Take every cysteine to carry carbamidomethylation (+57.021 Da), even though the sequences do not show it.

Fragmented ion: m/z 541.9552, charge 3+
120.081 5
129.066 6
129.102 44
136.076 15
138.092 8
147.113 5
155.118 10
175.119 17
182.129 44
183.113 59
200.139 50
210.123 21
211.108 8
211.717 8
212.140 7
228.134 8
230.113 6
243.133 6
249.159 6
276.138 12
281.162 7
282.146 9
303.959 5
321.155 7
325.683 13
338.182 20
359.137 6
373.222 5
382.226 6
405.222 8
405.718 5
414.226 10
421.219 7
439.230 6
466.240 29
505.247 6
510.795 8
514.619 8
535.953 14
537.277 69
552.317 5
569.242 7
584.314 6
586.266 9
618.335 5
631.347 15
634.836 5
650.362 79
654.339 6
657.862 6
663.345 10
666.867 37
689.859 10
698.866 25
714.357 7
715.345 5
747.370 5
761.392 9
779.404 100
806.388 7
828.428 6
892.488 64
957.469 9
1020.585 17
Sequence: QVAGTM[Oxidation]KLELAQYR
How sure: secure, 99%
Mods: oxidation on M6
Mass error: -0.8 ppm
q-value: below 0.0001
Protein: ATP synthase F(1) complex subunit alpha, mitochondrial (Atp5f1a, Q03265)
Residues: 428-441
Species: Mus musculus
Measured neutral mass: 1622.844 Da
Stretches of unproven order: Q1-V2
Ion assignments:
129.066  AG internal
136.076  imm(Y)
175.119  y1
200.139  a2
210.123  b2-H2O
211.108  b2-NH3
228.134  b2
230.113  AGT internal
243.133  LE internal
276.138  M[Oxidation]K internal
281.162  b3-H2O
282.146  b3-NH3
321.155  y2-NH3
325.683  y5^2+
338.182  y2
414.226  b8-H2O^2+
439.230  b5-H2O
466.240  y3
510.795  y8^2+
535.953  p-H2O^3+
537.277  y4
552.317  y9-CH4SO^2+
584.314  y9^2+
586.266  b6-H2O
631.347  y11-CH4SO^2+
634.836  y10^2+
650.362  y5
654.339  y11-H2O^2+
663.345  y11^2+
666.867  y12-CH4SO^2+
689.859  y12-H2O^2+
698.866  y12^2+
714.357  b7-H2O
715.345  b7-NH3
761.392  y6-H2O
779.404  y6
828.428  b8-NH3
892.488  y7
957.469  b9-NH3
1020.585  y8

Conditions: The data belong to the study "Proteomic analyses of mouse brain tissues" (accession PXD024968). organism=Mus musculus. Digestion was done with trypsin. Spectra were acquired by HCD fragmentation; the instrument was Q Exactive HF.